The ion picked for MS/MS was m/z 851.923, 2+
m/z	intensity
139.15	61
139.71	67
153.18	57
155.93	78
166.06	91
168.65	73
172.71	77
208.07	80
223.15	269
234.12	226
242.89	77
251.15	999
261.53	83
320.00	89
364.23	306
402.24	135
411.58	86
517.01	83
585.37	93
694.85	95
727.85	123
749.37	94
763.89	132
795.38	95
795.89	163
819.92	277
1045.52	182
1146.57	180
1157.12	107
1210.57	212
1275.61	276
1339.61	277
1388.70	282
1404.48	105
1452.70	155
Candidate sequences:
* LHIETTEM[Oxidation]SKDNIR, probability 90%
Mods: oxidation on M8
Cleavages seen: 5 of 13
From protein: BatD-like protein (Fjoh_0722, A5FM14)
Protein positions: 516-529
Neutral mass: 1701.831 Da
Residues whose order the peaks leave open: T5-D11, N12-R14
Identified fragments:
402.24  y3
1210.57  y10
1339.61  y11
1452.70  y12
795.38  y13 2+
251.15  b2
364.23  b3
1045.52  y9-CH4SO
1146.57  y10-CH4SO
1275.61  y11-CH4SO
1388.70  y12-CH4SO
223.15  a2
819.92  parent-CH4SO 2+
795.89  y13 2+ iso1

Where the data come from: The specimen is from Flavobacterium johnsoniae UW101. Recorded for this sample: strain: UW101; extract: SDS-PAGE gel bands, trypsin digest. Proteins were digested with trypsin. Data were collected on Orbitrap Fusion Lumos.